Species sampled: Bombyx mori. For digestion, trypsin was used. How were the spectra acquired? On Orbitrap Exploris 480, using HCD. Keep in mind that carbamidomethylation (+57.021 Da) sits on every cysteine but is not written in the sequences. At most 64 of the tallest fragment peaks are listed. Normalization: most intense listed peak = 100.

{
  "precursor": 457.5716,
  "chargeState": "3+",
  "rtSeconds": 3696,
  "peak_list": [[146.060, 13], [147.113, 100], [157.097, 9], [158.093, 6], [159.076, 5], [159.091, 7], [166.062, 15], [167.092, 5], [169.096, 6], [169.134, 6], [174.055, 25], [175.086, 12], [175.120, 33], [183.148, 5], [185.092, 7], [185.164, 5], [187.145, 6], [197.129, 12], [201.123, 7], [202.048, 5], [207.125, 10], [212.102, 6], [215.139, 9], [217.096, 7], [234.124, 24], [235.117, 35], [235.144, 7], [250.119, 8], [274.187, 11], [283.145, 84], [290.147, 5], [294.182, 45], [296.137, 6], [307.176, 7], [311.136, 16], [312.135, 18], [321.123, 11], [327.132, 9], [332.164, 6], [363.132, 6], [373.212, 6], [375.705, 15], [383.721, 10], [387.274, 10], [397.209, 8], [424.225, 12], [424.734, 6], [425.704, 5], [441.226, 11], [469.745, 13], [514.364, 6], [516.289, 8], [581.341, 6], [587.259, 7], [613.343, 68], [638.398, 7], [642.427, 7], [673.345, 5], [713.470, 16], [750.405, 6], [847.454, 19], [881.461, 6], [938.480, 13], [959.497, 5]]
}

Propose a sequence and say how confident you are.
NFYVPHPNVQR, probability 98%

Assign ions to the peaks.
613.343: y5 | 175.120: y1 | 234.124: a2 | 847.454: y7 | 375.705: y6^2 | 424.225: y7^2 | 516.289: y4 | 307.176: y5^2 | 750.405: y6 | 158.093: y1-NH3 | 673.345: int(PHPNVQ)

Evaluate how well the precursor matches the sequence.
Calculation gives m/z 457.5703, hence an error of +2.8 ppm.

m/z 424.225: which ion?
That's y7^2 at m/z 424.225, in other words the last 7 residues (PHPNVQR), charge 2+.

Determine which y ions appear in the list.
y1, y4, y5, y6 and y7.